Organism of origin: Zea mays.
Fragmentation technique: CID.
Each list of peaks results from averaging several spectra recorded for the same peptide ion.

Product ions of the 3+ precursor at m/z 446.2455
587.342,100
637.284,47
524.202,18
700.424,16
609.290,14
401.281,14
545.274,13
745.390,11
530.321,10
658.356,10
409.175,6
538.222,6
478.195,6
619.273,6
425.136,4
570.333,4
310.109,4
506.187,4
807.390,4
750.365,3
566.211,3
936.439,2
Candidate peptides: {"VGHDN[Deamidated]LIGEIIR": "near certain, 99%"}
Mods: deamidation on N5
Formula: C58H97N17O19
Theoretical neutral mass: 1335.7147 Da
Share of listed intensity explained: 82%
Bond coverage: 6 of 11
Fragment annotation: {"internal GHD": 310.109, "y3": 401.281, "b4": 409.175, "internal GHDN[Deamidated]": 425.136, "b5-18": 506.187, "b5": 524.202, "y4": 530.321, "y5": 587.342, "a6": 609.290, "b6-18": 619.273, "b6": 637.284, "y6": 700.424, "b7": 750.365, "b8": 807.390}